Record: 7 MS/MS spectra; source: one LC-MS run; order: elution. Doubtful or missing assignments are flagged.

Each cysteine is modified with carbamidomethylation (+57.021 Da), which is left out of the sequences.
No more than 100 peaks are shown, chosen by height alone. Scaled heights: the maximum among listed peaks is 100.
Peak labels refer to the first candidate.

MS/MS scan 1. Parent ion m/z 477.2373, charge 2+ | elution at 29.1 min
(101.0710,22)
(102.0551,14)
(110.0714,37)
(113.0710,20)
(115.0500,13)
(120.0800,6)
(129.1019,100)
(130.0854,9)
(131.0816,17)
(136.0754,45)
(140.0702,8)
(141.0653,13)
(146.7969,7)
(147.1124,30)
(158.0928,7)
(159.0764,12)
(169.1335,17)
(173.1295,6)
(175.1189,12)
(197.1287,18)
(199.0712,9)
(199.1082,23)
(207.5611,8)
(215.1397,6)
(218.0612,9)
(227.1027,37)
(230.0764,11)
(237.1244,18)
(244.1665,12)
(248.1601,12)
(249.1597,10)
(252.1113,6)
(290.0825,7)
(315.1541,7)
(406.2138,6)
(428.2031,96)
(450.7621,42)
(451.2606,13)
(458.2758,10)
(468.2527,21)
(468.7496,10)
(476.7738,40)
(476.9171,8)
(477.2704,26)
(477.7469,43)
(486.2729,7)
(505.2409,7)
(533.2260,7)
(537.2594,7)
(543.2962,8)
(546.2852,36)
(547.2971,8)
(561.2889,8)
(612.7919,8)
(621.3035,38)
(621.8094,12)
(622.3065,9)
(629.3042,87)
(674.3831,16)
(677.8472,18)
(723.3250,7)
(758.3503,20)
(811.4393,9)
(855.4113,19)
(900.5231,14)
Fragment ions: none
Possible peptides: no confident match

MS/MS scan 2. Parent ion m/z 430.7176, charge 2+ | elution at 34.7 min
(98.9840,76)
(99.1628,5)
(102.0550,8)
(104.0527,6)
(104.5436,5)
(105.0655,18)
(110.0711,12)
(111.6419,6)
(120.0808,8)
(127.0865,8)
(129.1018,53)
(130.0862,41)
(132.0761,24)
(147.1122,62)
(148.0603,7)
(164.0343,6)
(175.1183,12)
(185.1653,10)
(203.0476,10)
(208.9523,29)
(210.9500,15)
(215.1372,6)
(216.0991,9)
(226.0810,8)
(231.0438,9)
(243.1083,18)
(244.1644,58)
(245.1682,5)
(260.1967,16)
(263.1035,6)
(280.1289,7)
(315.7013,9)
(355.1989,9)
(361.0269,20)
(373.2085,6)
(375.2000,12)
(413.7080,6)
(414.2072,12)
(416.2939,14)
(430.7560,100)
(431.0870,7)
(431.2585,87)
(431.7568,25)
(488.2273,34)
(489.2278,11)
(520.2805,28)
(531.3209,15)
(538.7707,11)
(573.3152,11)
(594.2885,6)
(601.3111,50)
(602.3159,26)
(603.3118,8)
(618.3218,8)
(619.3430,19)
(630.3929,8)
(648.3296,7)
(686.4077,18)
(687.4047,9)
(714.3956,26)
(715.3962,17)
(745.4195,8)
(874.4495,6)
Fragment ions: none
Possible peptides: no confident match

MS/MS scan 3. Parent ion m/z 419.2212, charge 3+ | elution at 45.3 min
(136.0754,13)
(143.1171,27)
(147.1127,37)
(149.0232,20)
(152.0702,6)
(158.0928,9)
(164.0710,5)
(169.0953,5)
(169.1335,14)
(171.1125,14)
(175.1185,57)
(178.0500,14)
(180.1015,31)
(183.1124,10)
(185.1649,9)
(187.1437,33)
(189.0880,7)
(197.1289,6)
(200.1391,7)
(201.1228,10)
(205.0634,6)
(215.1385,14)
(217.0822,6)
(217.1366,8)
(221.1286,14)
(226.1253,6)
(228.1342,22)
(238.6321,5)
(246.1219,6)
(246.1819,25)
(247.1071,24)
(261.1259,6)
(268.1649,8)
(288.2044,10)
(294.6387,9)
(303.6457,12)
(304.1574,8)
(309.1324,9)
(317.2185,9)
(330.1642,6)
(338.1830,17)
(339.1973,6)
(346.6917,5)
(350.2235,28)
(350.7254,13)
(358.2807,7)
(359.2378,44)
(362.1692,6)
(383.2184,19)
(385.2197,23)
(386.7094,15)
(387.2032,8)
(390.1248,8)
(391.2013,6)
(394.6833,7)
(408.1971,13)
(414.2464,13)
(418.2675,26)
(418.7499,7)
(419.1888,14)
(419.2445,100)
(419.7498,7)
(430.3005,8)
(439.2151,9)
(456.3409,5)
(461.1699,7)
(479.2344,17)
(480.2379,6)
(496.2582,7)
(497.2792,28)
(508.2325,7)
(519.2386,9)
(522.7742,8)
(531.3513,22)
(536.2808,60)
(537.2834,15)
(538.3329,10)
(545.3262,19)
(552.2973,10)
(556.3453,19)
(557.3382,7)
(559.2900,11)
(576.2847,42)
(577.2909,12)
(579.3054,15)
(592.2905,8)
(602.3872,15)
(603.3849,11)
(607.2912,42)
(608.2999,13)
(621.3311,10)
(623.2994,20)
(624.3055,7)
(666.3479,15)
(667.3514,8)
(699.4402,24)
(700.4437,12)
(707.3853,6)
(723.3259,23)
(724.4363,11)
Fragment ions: none
Possible peptides: unknown
Seems to contain ions of: KVLQSPAITAVK (3+, m/z 418.93): y1 147.1127, y2 246.1819, y3 317.2185, y4 418.2675, y5 531.3513, b5 556.3453, y6 602.3872, y7 699.4402, b7 724.4363

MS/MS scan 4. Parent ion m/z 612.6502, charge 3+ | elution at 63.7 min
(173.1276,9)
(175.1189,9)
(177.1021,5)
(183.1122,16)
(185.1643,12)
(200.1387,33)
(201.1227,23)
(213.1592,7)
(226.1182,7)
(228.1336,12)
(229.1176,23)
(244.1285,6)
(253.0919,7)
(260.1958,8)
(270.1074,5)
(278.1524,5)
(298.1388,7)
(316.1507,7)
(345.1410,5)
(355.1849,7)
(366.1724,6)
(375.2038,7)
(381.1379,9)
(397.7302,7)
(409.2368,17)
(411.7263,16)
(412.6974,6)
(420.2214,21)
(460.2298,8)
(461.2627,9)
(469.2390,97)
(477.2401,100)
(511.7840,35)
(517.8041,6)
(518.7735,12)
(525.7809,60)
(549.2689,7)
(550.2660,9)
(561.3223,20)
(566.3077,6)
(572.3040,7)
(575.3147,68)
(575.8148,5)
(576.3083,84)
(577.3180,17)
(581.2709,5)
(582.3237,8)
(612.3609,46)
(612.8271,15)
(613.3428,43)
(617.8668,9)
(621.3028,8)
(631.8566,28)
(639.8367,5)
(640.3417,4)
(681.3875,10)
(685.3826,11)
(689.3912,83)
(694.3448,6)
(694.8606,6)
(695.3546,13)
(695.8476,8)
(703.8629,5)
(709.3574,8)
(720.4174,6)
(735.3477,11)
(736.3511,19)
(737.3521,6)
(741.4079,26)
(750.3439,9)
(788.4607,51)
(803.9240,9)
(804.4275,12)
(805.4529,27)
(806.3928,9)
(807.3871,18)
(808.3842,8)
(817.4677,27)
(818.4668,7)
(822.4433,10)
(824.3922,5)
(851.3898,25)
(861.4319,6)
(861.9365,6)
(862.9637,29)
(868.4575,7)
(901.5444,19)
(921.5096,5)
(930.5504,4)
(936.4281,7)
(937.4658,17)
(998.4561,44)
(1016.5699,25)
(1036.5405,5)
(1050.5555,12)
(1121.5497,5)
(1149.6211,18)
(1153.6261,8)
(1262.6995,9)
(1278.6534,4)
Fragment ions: none
Possible peptides: unassigned
Seems to contain ions of: LDKSQIHDIVLVGGSTR (3+, m/z 613.34): y1 175.1189, b2 229.1176, y4 420.2214, y5 477.2401, b5 572.3040, y6 576.3083, y7 689.3912, y8 788.4607, b7 822.4433, y9 901.5444, y10 1016.5699, b9 1050.5555, b10 1149.6211, y11 1153.6261

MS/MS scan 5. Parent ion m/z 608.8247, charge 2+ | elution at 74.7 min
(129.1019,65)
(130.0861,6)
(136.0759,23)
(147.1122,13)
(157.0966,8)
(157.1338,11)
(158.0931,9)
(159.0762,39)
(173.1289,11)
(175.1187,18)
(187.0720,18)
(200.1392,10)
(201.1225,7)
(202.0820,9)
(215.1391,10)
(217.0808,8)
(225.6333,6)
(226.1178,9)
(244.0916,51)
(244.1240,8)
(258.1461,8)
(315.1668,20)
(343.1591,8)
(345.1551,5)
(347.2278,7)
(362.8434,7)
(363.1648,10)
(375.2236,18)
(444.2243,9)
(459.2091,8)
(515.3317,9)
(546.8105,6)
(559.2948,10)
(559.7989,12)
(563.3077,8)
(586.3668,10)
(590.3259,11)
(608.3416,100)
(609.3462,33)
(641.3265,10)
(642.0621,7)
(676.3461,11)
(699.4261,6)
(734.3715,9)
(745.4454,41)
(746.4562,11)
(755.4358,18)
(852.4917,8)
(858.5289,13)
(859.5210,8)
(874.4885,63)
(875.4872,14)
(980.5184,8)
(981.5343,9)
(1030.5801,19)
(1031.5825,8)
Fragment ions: none
Possible peptides: none found

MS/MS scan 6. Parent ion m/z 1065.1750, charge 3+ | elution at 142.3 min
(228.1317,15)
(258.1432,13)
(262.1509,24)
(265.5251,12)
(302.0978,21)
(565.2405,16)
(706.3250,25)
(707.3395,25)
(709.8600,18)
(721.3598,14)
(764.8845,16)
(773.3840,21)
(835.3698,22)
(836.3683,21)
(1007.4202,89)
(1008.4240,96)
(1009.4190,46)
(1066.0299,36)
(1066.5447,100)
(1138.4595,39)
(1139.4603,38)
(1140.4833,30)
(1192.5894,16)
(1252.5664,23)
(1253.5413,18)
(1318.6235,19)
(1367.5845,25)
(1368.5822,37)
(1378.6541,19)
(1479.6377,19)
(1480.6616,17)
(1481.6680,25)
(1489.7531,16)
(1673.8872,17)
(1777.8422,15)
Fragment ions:
228.1317 → int. IGG
258.1432 → b3
262.1509 → y2
302.0978 → int. GDE
706.3250 → y6
835.3698 → y7
836.3683 → y7 isotope
1007.4202 → y9
1008.4240 → y9 isotope
1009.4190 → y9 2nd isotope
1138.4595 → y10
1139.4603 → y10 isotope
1479.6377 → y13
1777.8422 → y17
Possible peptides:
  GLSIGGTAGAFEQQVAGAVLDLMGDEAQNMSR (good)
Mass error: -4.6 ppm

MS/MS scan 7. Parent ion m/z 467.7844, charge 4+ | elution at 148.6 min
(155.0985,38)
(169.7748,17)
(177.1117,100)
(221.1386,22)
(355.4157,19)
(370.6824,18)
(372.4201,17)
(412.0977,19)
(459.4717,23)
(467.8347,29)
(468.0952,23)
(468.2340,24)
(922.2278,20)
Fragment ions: none
Possible peptides: not identified

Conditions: The sample under study is from Cricetulus griseus. Cells were lysed in RIPA buffer with sonication, then digested with trypsin by semi-automated SP3. Peptides were separated by nano C18 reversed-phase LC with a 150 min gradient and analysed by Orbitrap DDA (top 20 HCD) in positive mode. Sample conditions: strain: CHO-K1 (monoclonal antibody producing); material: cells; medium: SFM-II; treatment: temperature shift to 31 °C. Enzyme used for proteolysis: trypsin. Spectra were recorded on Orbitrap Eclipse using HCD fragmentation.